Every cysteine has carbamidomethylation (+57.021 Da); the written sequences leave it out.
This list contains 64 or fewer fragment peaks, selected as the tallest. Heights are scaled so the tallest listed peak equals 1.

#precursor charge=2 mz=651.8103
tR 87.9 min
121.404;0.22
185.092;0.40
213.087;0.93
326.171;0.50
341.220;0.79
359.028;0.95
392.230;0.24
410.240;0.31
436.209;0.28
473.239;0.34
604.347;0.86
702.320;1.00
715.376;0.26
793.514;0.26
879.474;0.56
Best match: DPIFQPPS[Phospho]PPK (confident, 99%)
PTMs: phosphorylation on S8
Theoretical neutral mass: 1301.6057 Da
Matched intensity: 72%
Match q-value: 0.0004
Source protein: Folylpolyglutamate synthase, mitochondrial (FPGS, Q05932)
Residues: 532-542
Species: Homo sapiens
Precursor neutral mass: 1301.606 Da
Order not fixed by the main ion series: D1-P2, P6-S8, P9-K11
Matched peaks:
- a(2), 185.092
- b(2), 213.087
- b(3), 326.171
- y(3), 341.220
- y(4)-H3PO4, 410.240
- b(4), 473.239
- y(6)-H3PO4, 604.347
- y(6), 702.320
- y(8)-H3PO4, 879.474

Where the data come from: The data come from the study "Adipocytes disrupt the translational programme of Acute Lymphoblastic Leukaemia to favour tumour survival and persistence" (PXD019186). Sample organism: Homo sapiens. Conditions of this sample: strain: Nalm-6; material: leukaemia cells isolated from co-culture; health: acute lymphoblastic leukaemia; medium: RPMI 1640 with 10% FBS; extract: phosphopeptides (TiO2 enrichment). The digest was prepared with trypsin. Measured on Q Exactive.